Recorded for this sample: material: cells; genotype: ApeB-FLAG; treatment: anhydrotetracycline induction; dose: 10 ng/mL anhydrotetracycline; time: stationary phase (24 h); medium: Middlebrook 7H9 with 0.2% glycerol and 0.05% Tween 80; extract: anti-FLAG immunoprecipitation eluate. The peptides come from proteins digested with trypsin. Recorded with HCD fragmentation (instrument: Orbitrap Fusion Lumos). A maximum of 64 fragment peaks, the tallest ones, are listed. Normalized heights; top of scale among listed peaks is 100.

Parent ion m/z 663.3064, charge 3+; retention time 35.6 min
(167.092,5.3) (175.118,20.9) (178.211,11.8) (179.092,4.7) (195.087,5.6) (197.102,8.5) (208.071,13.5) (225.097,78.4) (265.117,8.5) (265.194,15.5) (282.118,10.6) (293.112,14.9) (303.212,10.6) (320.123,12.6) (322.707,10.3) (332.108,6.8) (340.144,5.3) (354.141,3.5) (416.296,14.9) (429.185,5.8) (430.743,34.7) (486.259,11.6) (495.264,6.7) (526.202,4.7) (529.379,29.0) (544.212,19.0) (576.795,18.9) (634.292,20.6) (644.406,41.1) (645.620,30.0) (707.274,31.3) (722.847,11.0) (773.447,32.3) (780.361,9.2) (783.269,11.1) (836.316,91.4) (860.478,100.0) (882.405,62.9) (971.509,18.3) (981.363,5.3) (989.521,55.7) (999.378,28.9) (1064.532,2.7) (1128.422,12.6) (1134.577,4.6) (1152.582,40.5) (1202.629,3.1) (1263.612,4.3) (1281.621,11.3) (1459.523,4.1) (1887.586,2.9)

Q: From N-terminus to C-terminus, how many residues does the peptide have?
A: It contains 16 residues.

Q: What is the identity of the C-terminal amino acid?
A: Arginine, i.e. R.

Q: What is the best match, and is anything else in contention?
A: SHGFDYEYESEDLLKR (99%)

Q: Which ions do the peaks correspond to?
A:
175.12 y1 +R
303.21 y2 +K
416.30 y3 +L
529.38 y4 +L
265.19 y4++
644.41 y5 +D
322.71 y5++
773.45 y6 +E
860.48 y7 +S
430.74 y7++
989.52 y8 +E
495.26 y8++
1152.58 y9 +Y
576.80 y9++
1281.62 y10 +E
722.85 y11++ +Y
780.36 y12++ +D
882.41 y14++ +GF
634.29 y15+++ +H
225.10 b2 +SH
282.12 b3 +G
429.19 b4 +F
544.21 b5 +D
707.27 b6 +Y
354.14 b6++
836.32 b7 +E
999.38 b8 +Y
1128.42 b9 +E
1459.52 b12 +SED
971.51 y8-H2O
486.26 y8-H2O++
1134.58 y9-H2O
1263.61 y10-H2O
526.20 b5-H2O
981.36 b8-H2O
197.10 a2
167.09 internal HG-CO
195.09 internal HG
265.12 internal YE-CO
293.11 internal YE
320.12 internal GFD
332.11 internal SED